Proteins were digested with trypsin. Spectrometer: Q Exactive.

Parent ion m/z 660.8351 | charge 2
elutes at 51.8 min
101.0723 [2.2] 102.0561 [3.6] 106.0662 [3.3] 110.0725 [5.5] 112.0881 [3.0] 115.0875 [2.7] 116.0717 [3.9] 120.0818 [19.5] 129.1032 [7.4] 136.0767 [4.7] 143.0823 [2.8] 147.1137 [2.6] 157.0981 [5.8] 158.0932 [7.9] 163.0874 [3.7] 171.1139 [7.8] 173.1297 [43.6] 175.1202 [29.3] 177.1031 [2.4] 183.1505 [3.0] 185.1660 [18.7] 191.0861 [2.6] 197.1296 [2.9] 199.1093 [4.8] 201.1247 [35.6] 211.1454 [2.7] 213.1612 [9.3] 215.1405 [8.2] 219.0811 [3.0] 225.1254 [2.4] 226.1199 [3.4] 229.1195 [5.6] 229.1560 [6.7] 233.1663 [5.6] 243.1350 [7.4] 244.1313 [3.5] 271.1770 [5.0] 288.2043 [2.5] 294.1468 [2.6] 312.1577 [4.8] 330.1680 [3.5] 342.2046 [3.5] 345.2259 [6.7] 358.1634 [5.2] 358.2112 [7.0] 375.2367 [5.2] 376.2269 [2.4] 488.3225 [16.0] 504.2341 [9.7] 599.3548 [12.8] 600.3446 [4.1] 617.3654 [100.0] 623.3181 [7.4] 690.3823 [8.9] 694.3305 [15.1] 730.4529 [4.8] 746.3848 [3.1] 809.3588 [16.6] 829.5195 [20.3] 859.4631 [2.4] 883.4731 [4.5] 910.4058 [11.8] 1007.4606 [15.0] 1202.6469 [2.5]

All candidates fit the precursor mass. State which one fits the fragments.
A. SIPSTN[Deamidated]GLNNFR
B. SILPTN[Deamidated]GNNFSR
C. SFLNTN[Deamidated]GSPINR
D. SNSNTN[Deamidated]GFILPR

Answer: B
Match counts for b and y ions: 2 for A, 7 for B, 1 for C and 1 for D.

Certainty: very high
Fragment assignments:
ion	m/z
immonium R-NH3	112.09
immonium F	120.08
y1-NH3	158.09
a2	173.13
y1	175.12
b2	201.12
y9++	504.23
y6	694.33
y7	809.36
y8	910.41
y9	1007.46